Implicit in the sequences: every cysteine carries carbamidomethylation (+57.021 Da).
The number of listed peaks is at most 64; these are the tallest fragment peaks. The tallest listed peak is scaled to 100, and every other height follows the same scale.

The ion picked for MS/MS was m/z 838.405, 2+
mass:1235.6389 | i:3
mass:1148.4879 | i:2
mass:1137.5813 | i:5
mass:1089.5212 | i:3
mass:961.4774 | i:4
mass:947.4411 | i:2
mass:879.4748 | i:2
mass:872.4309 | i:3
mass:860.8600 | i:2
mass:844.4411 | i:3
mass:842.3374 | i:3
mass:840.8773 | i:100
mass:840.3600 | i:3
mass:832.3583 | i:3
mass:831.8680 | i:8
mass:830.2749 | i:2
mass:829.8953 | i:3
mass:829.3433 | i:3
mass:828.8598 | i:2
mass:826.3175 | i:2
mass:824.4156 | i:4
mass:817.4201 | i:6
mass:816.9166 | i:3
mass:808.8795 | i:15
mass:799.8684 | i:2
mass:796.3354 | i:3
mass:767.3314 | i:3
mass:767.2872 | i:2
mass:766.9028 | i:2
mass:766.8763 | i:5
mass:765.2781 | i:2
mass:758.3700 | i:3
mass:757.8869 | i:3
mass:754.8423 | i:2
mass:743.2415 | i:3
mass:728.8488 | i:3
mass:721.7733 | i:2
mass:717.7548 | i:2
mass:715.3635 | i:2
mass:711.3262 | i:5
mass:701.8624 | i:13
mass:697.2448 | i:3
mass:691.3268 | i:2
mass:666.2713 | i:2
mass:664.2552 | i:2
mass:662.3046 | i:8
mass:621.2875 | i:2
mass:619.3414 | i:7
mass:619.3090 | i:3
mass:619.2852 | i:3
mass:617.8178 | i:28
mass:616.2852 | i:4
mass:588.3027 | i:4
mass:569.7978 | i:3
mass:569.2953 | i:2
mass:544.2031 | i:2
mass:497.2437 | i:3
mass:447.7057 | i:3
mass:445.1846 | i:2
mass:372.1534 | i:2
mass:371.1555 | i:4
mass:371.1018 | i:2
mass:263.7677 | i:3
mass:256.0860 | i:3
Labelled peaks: y_5+ (616.2852) | y_8+ +GAK (872.4309) | y_11+ +PPA (1137.5813) | y_11++ (569.2953) | y_12++ +P (617.8178) | y_14++ +PA (701.8624) | b_3+ +(carb)-TEP (371.1555) | b_2-H2O+ (256.0860) | precursor-NH3++ (829.8953) | y_11++ isotope (569.7978)
Proposed sequence: (carb)-TEPAPPPAGAKPQEDK [tentative]
Neutral mass: 1674.795 Da

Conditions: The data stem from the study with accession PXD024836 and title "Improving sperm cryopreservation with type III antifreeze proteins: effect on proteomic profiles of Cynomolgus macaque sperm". Recorded for this sample: organism: Macaca fascicularis; material: sperm. The peptides result from digestion with trypsin. Source instrument: timsTOF Pro.